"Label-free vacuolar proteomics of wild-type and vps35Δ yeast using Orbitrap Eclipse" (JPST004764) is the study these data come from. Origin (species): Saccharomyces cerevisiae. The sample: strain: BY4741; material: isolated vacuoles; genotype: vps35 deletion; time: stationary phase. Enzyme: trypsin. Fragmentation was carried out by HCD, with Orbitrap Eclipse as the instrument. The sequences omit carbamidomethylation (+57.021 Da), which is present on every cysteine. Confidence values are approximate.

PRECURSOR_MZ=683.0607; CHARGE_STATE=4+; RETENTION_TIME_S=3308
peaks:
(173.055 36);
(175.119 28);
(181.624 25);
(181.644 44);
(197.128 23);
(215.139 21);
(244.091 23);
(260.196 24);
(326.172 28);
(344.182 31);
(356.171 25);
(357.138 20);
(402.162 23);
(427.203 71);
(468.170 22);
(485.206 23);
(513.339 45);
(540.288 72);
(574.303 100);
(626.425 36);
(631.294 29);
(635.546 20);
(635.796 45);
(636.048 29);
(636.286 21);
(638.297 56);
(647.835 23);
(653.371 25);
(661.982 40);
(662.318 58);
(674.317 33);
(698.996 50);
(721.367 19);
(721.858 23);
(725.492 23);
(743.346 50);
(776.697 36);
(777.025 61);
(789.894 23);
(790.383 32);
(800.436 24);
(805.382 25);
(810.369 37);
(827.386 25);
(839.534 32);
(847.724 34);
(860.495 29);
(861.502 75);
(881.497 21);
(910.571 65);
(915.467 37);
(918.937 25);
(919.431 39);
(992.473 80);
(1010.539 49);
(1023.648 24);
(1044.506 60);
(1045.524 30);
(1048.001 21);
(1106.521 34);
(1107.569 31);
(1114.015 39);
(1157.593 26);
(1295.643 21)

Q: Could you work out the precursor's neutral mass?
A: The neutral mass is 2728.214 Da, from (m/z − 1.00728) × 4.

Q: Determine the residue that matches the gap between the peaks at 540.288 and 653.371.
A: Observed difference: 113.083. Matching residue: leucine or isoleucine (L/I). Residue mass: 113.084.

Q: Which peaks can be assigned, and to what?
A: 175.119 [y1], 427.203 [y3], 540.288 [y4], 653.371 [y5], 800.436 [y6], 915.467 [y7], 1044.506 [y8], 1157.593 [y9], 647.835 [y10++], 721.367 [y11++], 789.894 [y12++], 918.937 [y14++], 992.473 [y15++], 661.982 [y15+++], 1114.015 [y17++], 776.697 [y18+++], 810.369 [y19+++], 173.055 [b2], 402.162 [b4], 1048.001 [y16-NH3++], 485.206 [b5-H2O], 662.318 [y15+++ iso1], 777.025 [y18+++ iso1], 919.431 [y14++ iso1]

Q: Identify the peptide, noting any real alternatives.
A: GDQTTDQFEEHFHIEDFLIHDR
Estimated confidence: 99%